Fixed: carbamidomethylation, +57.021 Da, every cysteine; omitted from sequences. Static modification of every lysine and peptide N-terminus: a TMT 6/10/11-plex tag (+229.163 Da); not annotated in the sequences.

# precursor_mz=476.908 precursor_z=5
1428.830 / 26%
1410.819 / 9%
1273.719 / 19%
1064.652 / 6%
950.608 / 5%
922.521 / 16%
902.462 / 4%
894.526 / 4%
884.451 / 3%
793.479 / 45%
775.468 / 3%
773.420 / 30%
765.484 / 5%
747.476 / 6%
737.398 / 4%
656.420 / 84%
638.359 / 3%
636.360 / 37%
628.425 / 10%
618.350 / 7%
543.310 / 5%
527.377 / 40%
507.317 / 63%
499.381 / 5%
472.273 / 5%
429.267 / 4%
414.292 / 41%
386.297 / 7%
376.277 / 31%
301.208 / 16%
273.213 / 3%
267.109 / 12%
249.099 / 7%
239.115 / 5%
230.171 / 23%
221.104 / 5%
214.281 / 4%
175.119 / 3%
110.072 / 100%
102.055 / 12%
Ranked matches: {"AQLEPVASPAKKPK": "about even, 60%"}
Annotation: E immonium (102.055), cleaved tag (230.171), a1+ (273.213), b1+ (301.208), y1+ (376.277), b2+ (429.267)

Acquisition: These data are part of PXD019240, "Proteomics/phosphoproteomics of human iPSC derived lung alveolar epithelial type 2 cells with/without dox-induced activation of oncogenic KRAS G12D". Origin (species): Homo sapiens. The sample: strain: iPSC line with NKX2-1 GFP and SFTPC tdTomato reporters; material: iPSC-derived alveolar epithelial type 2 cells; genotype: doxycycline-inducible KRAS G12D in AAVS1; extract: whole proteome; tmt mix: doxycycline vs vehicle. Cleaved with trypsin. Which instrument? Q Exactive HF-X. Fragment peaks have been charge-reduced to 1+ wherever their charge could be determined.